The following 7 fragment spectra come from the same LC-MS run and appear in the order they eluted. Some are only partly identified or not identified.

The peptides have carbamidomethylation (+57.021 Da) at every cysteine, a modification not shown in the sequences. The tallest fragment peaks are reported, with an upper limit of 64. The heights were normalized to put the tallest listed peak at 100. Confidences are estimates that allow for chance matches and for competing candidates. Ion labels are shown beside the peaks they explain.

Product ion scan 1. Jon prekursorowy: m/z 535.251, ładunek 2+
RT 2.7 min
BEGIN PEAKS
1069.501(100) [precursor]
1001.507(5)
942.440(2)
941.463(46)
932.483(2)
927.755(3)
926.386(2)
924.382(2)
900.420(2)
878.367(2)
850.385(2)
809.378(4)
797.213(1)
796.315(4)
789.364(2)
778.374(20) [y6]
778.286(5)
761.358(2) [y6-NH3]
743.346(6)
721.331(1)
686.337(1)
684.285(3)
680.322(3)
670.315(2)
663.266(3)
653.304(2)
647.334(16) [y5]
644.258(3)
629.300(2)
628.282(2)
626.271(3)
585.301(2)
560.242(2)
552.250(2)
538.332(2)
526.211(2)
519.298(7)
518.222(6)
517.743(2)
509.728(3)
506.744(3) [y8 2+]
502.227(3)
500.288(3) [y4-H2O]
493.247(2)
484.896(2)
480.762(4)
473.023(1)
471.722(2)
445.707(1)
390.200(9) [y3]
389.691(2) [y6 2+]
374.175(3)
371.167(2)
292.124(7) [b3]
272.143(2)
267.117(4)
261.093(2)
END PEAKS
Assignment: GAYMEKENK
Estimated confidence: highly likely, 90%
Other contenders: none in contention
Observed mass: 1068.487 Da

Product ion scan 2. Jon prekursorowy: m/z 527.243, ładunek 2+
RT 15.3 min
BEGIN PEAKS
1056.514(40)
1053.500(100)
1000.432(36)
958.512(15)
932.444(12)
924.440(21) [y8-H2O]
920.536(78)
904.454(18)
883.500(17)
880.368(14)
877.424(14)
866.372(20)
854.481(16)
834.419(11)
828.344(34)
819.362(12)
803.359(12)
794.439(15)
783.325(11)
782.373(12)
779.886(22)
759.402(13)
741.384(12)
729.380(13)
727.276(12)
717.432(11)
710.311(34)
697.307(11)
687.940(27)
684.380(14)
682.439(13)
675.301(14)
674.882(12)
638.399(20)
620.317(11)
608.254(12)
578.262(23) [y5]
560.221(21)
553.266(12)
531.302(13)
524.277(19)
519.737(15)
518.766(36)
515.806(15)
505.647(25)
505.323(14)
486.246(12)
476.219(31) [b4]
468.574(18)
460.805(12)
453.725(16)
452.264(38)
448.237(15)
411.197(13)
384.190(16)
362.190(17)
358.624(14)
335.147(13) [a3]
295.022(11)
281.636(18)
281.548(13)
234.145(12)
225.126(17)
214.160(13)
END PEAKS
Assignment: [-17.0265]-QHNIMQDGK
Estimated confidence: about even, 60%
Other contenders: none in contention
Observed mass: 1052.471 Da

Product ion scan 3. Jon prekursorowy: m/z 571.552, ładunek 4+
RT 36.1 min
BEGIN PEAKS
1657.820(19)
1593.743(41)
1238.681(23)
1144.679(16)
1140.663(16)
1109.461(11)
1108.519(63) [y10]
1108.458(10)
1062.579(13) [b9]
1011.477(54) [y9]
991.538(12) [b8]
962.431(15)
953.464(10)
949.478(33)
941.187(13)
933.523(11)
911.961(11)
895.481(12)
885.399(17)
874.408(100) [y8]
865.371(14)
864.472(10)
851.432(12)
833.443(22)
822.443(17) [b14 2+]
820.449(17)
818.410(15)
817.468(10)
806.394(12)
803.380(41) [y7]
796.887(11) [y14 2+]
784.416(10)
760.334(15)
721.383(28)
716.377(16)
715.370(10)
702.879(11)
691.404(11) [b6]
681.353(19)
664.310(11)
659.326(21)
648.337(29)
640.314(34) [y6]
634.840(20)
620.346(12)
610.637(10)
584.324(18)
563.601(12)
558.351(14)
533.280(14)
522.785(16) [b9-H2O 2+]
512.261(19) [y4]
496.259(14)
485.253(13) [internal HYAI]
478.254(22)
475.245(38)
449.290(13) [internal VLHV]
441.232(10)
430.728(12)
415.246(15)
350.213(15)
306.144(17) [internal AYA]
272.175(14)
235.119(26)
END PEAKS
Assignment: IEVLHVHYAIPHAYAGYMAK
Estimated confidence: highly likely, 90%
Other contenders: none in contention
Observed mass: 2282.179 Da

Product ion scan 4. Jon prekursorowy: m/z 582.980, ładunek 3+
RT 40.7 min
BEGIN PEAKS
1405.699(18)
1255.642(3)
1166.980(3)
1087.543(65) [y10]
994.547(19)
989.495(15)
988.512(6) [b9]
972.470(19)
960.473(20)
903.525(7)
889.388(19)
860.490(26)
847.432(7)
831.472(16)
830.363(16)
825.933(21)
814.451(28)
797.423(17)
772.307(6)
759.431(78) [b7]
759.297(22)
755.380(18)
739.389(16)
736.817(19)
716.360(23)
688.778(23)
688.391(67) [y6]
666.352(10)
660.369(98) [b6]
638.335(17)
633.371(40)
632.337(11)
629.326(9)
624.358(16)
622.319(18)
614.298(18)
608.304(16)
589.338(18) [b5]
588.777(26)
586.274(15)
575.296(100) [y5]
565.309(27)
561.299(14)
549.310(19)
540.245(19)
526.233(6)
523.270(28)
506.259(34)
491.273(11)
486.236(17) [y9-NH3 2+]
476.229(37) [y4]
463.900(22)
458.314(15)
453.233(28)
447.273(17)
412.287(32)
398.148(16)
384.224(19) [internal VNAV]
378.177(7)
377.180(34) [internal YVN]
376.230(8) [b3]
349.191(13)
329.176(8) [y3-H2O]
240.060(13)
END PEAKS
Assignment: VIYVNAVNDALVEEAK
Estimated confidence: almost certain, 99%
Other contenders: none in contention
Observed mass: 1745.918 Da

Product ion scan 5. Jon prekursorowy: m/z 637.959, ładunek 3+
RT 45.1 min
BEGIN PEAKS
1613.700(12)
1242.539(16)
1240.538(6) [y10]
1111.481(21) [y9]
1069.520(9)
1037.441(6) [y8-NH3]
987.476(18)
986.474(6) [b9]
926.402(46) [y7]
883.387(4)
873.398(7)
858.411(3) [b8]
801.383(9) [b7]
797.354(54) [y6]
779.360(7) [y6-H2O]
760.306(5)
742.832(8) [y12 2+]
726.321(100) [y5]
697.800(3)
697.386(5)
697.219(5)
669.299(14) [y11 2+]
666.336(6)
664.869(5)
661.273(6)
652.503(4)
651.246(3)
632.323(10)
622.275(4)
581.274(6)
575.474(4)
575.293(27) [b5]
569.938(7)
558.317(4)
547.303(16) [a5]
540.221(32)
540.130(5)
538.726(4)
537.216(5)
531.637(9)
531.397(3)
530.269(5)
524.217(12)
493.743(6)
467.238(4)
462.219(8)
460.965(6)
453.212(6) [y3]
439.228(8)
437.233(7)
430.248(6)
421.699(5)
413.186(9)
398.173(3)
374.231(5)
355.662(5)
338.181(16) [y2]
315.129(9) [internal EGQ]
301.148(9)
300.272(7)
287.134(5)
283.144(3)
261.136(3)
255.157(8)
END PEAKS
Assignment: WIAGFPEGQEAWSDYR
Estimated confidence: almost certain, 99%
Other contenders: none in contention
Observed mass: 1910.855 Da

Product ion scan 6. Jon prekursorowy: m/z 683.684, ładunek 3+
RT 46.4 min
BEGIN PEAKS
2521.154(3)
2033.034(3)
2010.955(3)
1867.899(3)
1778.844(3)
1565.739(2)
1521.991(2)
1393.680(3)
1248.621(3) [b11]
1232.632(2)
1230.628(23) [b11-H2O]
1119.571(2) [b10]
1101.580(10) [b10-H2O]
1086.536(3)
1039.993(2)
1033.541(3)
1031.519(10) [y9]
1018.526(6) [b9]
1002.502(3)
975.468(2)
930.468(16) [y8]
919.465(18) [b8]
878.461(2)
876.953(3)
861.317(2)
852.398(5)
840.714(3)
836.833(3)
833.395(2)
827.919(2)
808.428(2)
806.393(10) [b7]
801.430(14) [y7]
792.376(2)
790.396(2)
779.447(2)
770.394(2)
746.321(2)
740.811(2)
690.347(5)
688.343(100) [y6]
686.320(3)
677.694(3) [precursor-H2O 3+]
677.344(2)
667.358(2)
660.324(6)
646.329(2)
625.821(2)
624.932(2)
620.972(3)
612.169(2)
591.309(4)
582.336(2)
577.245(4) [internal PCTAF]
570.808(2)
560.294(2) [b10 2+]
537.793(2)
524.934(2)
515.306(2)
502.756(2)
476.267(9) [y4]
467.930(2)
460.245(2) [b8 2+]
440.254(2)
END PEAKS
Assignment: TKPCTAFIVTEIPDFGPR
Estimated confidence: highly likely, 90%
Other contenders: none in contention
Observed mass: 2048.030 Da

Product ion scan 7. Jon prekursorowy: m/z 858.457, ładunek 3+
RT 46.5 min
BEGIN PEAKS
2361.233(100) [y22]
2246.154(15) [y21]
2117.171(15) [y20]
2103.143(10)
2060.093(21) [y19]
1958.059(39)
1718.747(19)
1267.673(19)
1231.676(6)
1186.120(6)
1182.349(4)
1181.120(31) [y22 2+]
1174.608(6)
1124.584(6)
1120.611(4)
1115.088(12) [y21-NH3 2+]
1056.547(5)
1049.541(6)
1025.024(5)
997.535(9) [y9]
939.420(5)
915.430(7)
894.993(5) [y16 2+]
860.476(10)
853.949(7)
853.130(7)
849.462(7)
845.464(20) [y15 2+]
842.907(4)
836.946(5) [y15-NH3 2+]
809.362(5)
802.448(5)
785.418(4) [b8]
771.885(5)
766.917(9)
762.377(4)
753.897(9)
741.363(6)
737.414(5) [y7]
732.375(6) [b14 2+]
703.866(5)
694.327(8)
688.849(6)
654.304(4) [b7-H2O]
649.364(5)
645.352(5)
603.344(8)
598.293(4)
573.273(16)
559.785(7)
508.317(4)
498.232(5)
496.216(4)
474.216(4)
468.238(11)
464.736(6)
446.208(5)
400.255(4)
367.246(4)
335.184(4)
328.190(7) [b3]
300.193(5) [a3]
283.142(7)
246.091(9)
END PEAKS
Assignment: LVDEGTGIVLNTHNIPYGSSIFVK
Estimated confidence: highly likely, 90%
Other contenders: none in contention
Observed mass: 2572.349 Da

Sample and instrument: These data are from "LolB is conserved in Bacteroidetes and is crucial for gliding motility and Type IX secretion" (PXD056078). The sample material stems from Flavobacterium johnsoniae. enzyme=trypsin. Which instrument? timsTOF Pro.